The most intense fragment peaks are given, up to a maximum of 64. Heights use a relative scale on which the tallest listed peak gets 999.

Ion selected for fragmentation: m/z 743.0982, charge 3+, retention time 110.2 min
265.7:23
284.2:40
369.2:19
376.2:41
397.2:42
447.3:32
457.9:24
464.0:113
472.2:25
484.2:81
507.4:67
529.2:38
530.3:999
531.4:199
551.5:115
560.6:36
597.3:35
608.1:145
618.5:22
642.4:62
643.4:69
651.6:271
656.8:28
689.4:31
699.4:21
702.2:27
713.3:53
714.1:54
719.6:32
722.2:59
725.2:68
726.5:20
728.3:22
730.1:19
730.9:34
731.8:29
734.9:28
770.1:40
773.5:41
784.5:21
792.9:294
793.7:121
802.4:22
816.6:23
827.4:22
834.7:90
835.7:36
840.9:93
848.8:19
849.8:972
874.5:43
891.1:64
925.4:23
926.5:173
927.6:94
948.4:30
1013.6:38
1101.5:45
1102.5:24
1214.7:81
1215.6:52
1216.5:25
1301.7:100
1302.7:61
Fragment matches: 376.2 (y1), 530.3 (y3), 265.7 (y3^2), 643.4 (y4), 926.5 (y7), 464.0 (y7^2), 1013.6 (y8), 507.4 (y8^2), 773.5 (b5), 874.5 (b6), 1101.5 (b8), 551.5 (b8^2), 1214.7 (b9), 608.1 (b9^2), 1301.7 (b10), 651.6 (b10^2), 792.9 (b13^2), 849.8 (b14^2), 642.4 (b10-H2O^2), 840.9 (b14-H2O^2 or b14-NH3^2), 531.4 (y3 M+1), 927.6 (y7 M+1), 1102.5 (b8 M+1), 1215.6 (b9 M+1), 1302.7 (b10 M+1)
Candidates:
  [TMT6plex]-DIMLATGK[Acetyl]LSPDAIPGK[TMT6plex], probability 0.99
Formula: C94[13C]8H173N21[15N]2O29S; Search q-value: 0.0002; Neutral mass: 2226.273 Da; Residues the ladder does not order: D1-A5, G7-K8, P11-A13, P15-G16

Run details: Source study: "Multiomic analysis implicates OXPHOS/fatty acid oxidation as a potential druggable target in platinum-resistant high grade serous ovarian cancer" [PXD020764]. Organism: Homo sapiens. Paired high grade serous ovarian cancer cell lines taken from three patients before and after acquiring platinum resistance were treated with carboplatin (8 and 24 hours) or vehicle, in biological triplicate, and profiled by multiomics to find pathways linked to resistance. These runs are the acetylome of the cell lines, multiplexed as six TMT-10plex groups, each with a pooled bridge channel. Recorded for this sample: material: cells; health: high grade serous ovarian cancer; extract: acetyl-lysine peptide enrichment (acetylome); multiplexed conditions: cell line pairs (platinum-sensitive and resistant), carboplatin 8 h, 24 h or vehicle, plus bridge channel. The protease used was trypsin. The instrument was Orbitrap Fusion, and the fragmentation method was CID. MS2 resolution: low (0.5 m/z tolerance).